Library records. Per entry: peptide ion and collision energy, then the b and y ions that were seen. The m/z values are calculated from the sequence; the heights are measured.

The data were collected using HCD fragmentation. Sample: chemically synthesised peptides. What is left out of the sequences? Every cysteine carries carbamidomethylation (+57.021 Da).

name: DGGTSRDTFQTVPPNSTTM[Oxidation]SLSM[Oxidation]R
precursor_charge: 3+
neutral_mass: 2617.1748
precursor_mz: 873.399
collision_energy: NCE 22
x: [409.19,533.23,583.76,633.29,677.31,681.82,726.84,790.33,937.40,1045.47,1065.46,1166.51,1222.54,1256.56,1265.58,1353.61]
intensity: [1,3,9,2,100,1,2,2,3,1,2,4,1,4,42,37]
ann: ["y(3)","b(10)^2","b(11)^2","b(12)^2","y(12)^2","b(13)^2","y(13)^2","b(8)","b(9)","y(9)","b(10)","b(11)","b(23)^2","y(11)","b(12)","y(12)"]

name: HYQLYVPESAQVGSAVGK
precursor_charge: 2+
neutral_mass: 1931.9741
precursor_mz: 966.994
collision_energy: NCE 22
x: [204.13,301.13,303.20,429.19,518.29,542.27,617.36,705.34,708.35,736.86,745.42,804.40,815.90,816.46,865.43,898.46,903.49,1030.50,1129.58,1228.65,1316.63,1391.72,1415.70,1472.72,1504.80,1630.79,1632.86,1729.85,1795.92]
intensity: [6,22,3,8,6,16,4,23,4,2,2,74,2,2,3,4,6,3,100,21,3,17,5,2,11,3,18,4,2]
ann: ["y(2)","b(2)","y(3)","b(3)","y(6)","b(4)","y(7)","b(5)","b(12)^2","b(13)^2","y(8)","b(6)","b(15)^2","y(9)","b(16)^2","y(17)^2","y(10)","b(8)","y(12)","y(13)","b(11)","y(14)","b(12)","b(13)","y(15)","b(15)","y(16)","b(16)","y(17)"]

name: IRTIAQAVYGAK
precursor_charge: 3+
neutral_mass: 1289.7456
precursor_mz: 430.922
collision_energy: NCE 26
x: [147.11,218.15,219.62,242.67,269.16,270.19,275.17,278.18,342.21,371.24,377.73,438.23,484.32,537.30,537.31,555.36,589.34,608.34,683.42,736.40,754.46,807.44,853.53]
intensity: [12,10,2,2,5,4,39,11,17,14,8,100,57,58,58,84,4,87,41,16,40,4,5]
ann: ["y(1)","y(2)","y(4)^2","b(4)^2","y(5)^2","b(2)","y(3)","b(5)^2","b(6)^2","b(3)","b(7)^2","y(4)","b(4)","y(5)","b(10)^2","b(5)","y(11)^2","y(6)","b(6)","y(7)","b(7)","y(8)","b(8)"]

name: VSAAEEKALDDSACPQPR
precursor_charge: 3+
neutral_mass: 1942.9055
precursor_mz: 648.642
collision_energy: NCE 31
x: [175.12,187.11,258.14,272.17,329.18,458.22,497.28,565.27,579.76,615.28,657.31,679.33,728.35,743.85,786.40,808.37,815.38,843.89,879.41,922.93,930.41,1045.44,1158.52,1229.56,1357.65]
intensity: [33,40,18,34,8,8,100,8,6,6,42,21,24,11,14,17,52,28,39,41,37,61,35,34,7]
ann: ["y(1)","b(2)","b(3)","y(2)","b(4)","b(5)","y(4)","b(11)^2","y(10)^2","y(11)^2","y(5)","y(12)^2","y(6)","y(13)^2","b(8)","y(14)^2","y(7)","y(15)^2","y(16)^2","y(17)^2","y(8)","y(9)","y(10)","y(11)","y(12)"]